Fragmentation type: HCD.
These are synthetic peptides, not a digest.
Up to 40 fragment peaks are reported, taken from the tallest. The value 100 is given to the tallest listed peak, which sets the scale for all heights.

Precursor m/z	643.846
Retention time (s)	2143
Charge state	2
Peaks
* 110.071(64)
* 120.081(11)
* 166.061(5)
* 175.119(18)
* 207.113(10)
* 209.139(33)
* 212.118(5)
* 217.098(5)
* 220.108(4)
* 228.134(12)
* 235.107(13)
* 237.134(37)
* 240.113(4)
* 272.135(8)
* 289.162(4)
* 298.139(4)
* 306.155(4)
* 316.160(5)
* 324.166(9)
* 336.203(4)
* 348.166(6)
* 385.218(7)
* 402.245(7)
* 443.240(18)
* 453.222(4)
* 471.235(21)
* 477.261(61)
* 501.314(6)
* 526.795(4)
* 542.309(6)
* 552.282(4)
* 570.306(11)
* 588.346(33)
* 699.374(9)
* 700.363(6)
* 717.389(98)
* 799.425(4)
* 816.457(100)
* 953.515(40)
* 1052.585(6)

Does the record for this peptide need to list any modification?
No, none to report.

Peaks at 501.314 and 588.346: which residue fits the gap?
A difference of 87.032 is observed; it matches serine (S), residue mass 87.032.

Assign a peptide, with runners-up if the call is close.
FSVHVESVLNR (firm)

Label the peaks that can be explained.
{"H immonium": 110.071, "F immonium": 120.081, "y1": 175.119, "a2": 207.113, "internal VH-CO": 209.139, "b2-H2O": 217.098, "internal LN": 228.134, "b2": 235.107, "internal VH": 237.134, "y2-NH3": 272.135, "y2": 289.162, "internal SVH-H2O": 306.155, "internal SVH": 324.166, "internal VHV": 336.203, "y3-NH3": 385.218, "y3": 402.245, "a4": 443.240, "b4-H2O": 453.222, "b4": 471.235, "y8^2": 477.261, "y4": 501.314, "y9^2": 526.795, "a5": 542.309, "b5": 570.306, "y5": 588.346, "y6-H2O": 699.374, "y6-NH3": 700.363, "y6": 717.389, "y7-NH3": 799.425, "y7": 816.457, "y8": 953.515, "y9": 1052.585}